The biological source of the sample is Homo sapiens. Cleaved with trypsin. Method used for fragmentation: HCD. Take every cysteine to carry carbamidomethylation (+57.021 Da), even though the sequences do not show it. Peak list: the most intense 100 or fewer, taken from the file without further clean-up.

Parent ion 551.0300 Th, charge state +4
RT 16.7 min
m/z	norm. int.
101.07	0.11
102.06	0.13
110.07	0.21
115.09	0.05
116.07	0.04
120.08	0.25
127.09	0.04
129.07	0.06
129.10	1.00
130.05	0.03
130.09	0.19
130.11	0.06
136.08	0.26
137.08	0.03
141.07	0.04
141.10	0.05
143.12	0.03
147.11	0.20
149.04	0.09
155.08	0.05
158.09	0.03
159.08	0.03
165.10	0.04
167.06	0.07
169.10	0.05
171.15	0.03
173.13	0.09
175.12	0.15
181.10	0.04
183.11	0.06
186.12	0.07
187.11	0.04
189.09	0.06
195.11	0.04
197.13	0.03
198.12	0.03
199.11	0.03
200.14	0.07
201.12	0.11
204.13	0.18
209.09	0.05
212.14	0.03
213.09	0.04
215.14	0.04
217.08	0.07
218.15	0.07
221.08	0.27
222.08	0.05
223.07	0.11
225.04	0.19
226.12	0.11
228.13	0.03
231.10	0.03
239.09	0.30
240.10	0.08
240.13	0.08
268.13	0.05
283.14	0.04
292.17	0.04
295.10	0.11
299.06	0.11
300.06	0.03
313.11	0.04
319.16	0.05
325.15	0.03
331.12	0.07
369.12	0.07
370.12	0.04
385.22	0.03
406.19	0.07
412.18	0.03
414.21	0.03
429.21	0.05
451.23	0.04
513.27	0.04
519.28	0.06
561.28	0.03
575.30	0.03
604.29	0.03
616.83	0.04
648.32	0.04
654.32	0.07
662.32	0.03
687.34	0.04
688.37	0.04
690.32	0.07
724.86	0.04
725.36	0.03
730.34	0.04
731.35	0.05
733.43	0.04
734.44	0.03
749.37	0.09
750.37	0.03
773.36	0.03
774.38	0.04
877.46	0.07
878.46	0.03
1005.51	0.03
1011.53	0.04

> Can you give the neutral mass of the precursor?
2200.091 Da, i.e. (m/z − 1.00728) × 4.

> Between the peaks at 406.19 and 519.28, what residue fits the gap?
The match is leucine or isoleucine (L/I): gap 113.09, residue mass 113.08.

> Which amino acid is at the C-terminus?
Residue: lysine (K).

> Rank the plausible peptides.
  NKEGPQVSENLQKTELSDGK, probability 99%

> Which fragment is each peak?
y1-H2O = 129.10, y1 = 147.11, y1-NH3 = 130.09, y2 = 204.13, imm E = 102.06, imm Q = 101.07, b2-NH3 = 226.12, y7 = 749.37, y4 = 406.19, y8 = 877.46, y2-H2O = 186.12, b6 = 654.32, y5 = 519.28, y1-H2O isotope = 130.11, y3 = 319.16, b4 = 429.21, y7-H2O = 731.35, y6 = 648.32, y13(2+) = 724.86, y2-NH3 = 187.11, y11(2+) = 616.83, y13(2+) isotope = 725.36, y8 isotope = 878.46, b4-NH3 = 412.18, y7 isotope = 750.37, y9 = 1005.51

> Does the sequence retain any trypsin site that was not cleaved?
The count is 2, after K2 and K13.